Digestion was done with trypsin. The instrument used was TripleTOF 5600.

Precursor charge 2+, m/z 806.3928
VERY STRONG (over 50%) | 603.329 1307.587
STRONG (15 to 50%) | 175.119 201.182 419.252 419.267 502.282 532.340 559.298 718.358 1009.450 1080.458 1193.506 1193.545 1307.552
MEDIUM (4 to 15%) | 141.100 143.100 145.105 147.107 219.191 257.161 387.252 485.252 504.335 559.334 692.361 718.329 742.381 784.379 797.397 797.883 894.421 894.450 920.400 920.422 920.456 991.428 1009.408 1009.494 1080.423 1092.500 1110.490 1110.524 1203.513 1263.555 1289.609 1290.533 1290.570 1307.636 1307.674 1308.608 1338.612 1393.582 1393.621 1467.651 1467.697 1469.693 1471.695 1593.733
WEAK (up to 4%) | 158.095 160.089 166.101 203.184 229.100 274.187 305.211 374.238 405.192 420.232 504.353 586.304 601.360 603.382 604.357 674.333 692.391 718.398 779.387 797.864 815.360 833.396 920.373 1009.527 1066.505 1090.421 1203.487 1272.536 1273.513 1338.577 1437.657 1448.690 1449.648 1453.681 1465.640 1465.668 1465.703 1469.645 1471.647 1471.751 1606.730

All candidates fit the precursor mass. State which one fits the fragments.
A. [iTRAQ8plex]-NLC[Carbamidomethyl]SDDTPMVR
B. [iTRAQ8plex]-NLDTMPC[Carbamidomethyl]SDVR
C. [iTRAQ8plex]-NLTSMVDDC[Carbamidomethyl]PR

A, i.e. [iTRAQ8plex]-NLC[Carbamidomethyl]SDDTPMVR.

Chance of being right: 99%
Peak assignments: 175.119 (y1), 274.187 (y2), 502.282 (y4), 603.329 (y5), 718.358 (y6), 833.396 (y7), 920.422 (y8), 1080.458 (y9), 1193.545 (y10), 419.252 (b1), 532.340 (b2), 692.361 (b3), 779.387 (b4), 894.421 (b5), 1009.450 (b6), 1110.490 (b7), 1338.612 (b9), 1437.657 (b10), 158.095 (y1-NH3), 257.161 (y2-NH3), 485.252 (y4-NH3), 586.304 (y5-NH3), 815.360 (y7-H2O), 991.428 (b6-H2O), 1092.500 (b7-H2O), 504.353 (a2), 797.397 (precursor-H2O^2+), 797.883 (precursor-NH3^2+), 229.100 (internal PM), 305.211 (tag ion)